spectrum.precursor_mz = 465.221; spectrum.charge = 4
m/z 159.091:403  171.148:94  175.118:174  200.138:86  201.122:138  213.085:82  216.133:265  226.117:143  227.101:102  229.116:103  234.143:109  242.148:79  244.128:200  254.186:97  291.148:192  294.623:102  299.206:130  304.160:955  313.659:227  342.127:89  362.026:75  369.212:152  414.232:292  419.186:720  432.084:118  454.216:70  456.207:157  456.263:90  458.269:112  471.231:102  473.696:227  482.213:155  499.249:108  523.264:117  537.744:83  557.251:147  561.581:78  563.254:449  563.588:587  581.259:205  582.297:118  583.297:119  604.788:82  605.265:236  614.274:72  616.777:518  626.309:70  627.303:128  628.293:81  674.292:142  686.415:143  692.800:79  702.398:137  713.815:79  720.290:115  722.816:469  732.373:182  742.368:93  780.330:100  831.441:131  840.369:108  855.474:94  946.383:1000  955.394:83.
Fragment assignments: 159.091 immonium W, 175.118 y1+, 213.085 DP internal, 216.133 SK internal, 227.101 PE internal, 244.128 KD internal, 294.623 y4-NH3++, 299.206 b2+, 304.160 y2+, 313.659 b5++, 342.127 PED internal, 414.232 b3+, 419.186 y3+, 456.207 KDPD internal, 473.696 y7++, 482.213 y12+++, 499.249 PDASK internal, 537.744 y8++, 563.254 y14+++, 563.588 y14+++ isotope, 581.259 y9++, 605.265 y4+, 616.777 y10++, 626.309 b5+, 627.303 b11++, 674.292 y11++, 713.815 y12-H2O++, 720.290 y5+, 722.816 y12++, 780.330 y13++, 946.383 y7+
Possible sequences:
* [Carbamidomethyl]-IKDPDASKPEDWDER, probability 40%
* IK[Carbamidomethyl]DPDASKPEDWDER, probability 35%
Precursor neutral mass: 1856.855 Da

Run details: The sample originates from Homo sapiens. Proteins were digested with trypsin. Acquisition details: instrument Orbitrap Fusion Lumos, fragmentation HCD.